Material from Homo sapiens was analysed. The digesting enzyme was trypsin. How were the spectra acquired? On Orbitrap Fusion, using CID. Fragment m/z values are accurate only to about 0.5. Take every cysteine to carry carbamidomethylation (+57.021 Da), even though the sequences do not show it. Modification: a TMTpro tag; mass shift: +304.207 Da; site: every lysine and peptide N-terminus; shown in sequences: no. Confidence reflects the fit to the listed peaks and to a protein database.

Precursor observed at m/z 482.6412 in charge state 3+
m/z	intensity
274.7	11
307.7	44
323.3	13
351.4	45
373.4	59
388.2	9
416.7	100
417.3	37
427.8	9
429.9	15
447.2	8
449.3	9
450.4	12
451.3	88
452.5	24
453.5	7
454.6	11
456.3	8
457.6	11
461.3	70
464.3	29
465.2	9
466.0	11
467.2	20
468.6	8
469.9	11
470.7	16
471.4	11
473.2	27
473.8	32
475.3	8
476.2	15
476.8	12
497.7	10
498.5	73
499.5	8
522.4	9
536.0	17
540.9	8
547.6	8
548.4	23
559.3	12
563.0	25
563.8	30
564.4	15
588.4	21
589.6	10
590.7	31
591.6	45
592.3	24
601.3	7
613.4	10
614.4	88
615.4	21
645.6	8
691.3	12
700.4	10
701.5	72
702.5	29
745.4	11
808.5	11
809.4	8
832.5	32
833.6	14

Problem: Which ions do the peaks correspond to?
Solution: y2++ (307.7) | b4++ (351.4) | y3++ (373.4) | b5++ (416.7) | y4++ (429.9) | y1 (451.3) | y1 isotope (452.5) | b2 (475.3) | parent-H2O+++ (476.8) | b6++ (498.5) | y6++ (536.0) | b3 (588.4) | b3 isotope (589.6) | y2 (614.4) | y2 isotope (615.4) | b4 (701.5) | b4 isotope (702.5) | y3 (745.4) | b5 (832.5) | b5 isotope (833.6)

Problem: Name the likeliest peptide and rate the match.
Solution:
- AVLIMYK: 0.98

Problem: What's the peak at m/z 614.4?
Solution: m/z 614.4 is identified as y2, representing the last 2 residues (YK), charge 1+.

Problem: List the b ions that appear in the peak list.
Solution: b2, b3, b4, b5 and b6.

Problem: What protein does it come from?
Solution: AP-3 complex subunit delta-1 (AP3D1, O14617), residues 166 to 172.

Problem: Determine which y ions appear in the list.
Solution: y1, y2, y3, y4 and y6.